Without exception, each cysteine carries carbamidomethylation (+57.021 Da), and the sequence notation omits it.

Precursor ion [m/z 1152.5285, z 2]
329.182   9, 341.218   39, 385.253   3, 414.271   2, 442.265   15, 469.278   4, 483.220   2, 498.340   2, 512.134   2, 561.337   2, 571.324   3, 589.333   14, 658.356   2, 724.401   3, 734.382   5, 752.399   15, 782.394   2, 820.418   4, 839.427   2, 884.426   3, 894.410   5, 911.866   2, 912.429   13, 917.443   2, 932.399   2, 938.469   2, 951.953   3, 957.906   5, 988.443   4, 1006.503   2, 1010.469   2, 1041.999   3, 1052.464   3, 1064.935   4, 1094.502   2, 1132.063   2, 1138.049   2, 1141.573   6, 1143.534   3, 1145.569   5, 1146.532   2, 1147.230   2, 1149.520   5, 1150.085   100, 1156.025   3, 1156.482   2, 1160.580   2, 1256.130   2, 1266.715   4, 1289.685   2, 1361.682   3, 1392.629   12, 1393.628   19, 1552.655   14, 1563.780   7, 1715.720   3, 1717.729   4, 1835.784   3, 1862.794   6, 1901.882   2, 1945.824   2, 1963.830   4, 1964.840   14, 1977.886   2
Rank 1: SIQIFYCPECTCYLQPPK [very strong, 99%]
Precursor mass error: -0.0 ppm
Cleavages seen: 9 of 17
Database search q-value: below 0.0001
Observed mass: 2303.042 Da
Peak identities: y3 at 341.218, y4 at 469.278, y8 at 1006.503, y11 at 1392.629, y12 at 1552.655, y13 at 1715.720, y14 at 1862.794, y15^2 at 988.443, y16^2 at 1052.464, b3 at 329.182, b4 at 442.265, b5 at 589.333, b6 at 752.399, b7 at 912.429, b14 at 1835.784, b15 at 1963.830, y9-NH3 at 1149.520, b5-H2O at 571.324, b6-H2O at 734.382, b7-H2O at 894.410, b15-H2O at 1945.824, a4 at 414.271, a5 at 561.337, a6 at 724.401, parent-H2O^2 at 1143.534, y11 iso1 at 1393.628

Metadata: Organism of origin: Arabidopsis thaliana. Experimental condition: extract: IgG bead affinity purification, in-gel tryptic digest. The protease used was trypsin. Mass spectrometer: maXis.